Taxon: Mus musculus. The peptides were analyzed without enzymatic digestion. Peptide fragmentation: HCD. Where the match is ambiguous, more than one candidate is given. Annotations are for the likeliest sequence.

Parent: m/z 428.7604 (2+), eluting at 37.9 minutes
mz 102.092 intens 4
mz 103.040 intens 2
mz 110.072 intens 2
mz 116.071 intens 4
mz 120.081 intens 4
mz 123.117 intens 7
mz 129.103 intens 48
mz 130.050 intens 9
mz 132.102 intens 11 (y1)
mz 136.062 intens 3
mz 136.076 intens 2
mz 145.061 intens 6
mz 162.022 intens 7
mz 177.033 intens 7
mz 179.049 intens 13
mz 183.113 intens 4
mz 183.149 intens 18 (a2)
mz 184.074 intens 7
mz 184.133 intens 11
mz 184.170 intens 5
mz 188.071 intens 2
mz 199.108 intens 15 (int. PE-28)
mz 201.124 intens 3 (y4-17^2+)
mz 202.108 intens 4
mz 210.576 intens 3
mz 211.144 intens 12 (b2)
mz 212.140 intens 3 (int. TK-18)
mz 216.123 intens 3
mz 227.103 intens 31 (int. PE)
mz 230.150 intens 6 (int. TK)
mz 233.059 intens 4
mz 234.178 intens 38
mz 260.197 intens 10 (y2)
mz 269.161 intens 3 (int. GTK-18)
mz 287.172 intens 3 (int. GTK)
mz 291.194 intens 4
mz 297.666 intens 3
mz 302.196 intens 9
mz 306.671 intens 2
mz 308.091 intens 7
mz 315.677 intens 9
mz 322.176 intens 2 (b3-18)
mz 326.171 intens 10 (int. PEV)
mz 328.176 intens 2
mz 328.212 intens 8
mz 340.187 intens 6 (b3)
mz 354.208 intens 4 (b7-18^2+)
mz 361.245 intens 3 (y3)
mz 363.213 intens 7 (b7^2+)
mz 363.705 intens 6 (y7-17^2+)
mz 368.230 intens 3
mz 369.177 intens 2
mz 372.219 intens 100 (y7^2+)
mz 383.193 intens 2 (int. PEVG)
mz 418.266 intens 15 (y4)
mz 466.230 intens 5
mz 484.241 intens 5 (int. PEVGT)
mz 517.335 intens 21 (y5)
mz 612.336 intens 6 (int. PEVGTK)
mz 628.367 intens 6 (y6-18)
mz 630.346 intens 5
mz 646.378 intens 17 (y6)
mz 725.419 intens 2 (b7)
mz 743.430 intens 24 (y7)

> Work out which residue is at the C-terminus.
The residue is leucine or isoleucine (L/I).

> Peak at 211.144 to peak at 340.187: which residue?
The distance between the peaks is 129.043, which fits the residue mass of glutamate (E), 129.043.

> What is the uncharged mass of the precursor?
855.506 Da = 2 × (m/z − 1.00728).

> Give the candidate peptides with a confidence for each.
LPEVGTKL, probability 99%

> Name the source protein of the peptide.
Glycine cleavage system H protein, mitochondrial (Gcsh, Q91WK5), residues 84 to 91.